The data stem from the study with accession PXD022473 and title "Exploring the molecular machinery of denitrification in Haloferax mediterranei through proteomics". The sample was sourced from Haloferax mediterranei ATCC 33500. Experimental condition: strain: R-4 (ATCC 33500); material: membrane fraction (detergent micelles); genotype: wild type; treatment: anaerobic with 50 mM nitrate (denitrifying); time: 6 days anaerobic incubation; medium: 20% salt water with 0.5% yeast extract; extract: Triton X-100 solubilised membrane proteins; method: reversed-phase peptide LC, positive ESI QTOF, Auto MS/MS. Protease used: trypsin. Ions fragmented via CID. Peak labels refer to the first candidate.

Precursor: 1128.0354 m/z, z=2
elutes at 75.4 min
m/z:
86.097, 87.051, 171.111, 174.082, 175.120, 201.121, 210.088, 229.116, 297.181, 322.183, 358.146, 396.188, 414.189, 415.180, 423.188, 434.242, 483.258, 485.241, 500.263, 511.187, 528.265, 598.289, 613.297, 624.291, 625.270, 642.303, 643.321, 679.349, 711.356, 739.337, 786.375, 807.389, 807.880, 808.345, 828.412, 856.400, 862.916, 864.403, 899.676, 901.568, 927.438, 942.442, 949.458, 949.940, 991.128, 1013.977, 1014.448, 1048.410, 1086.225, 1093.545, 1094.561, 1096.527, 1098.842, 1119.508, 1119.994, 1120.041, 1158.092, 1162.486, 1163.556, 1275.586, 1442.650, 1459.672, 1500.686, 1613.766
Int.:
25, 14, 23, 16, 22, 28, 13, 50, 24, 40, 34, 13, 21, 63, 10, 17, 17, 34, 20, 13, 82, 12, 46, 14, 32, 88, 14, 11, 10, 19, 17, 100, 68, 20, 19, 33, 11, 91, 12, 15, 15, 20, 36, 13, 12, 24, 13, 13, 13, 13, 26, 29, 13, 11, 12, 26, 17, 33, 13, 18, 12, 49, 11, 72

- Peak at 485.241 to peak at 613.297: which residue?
  Taking the difference yields 128.056, in agreement with glutamine (Q), residue mass 128.059.

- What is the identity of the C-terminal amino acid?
  R (arginine).

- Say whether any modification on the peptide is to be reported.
  No modification to report.

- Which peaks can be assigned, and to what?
  807.389 y14++, 864.403 y15++, 642.303 b6, 528.265 b5, 1613.766 y14, 415.180 b4, 229.116 b2, 1459.672 y12, 613.297 y4, 322.183 y2, 949.458 y17++, 485.241 y3, 625.270 b6-NH3, 201.121 a2, 86.097 Imm-L/I, 1013.977 y18++, 171.111 int. GI, 175.120 y1, 942.442 y7, 828.412 y6, 1275.586 y10, 624.291 b6-H2O, 1093.545 b11, 1442.650 y12-NH3, 1119.508 p-NH3++

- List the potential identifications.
    DIEGINPGPSIGYNSQQYFR 99%

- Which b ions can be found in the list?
  b2, b4, b5, b6 and b11.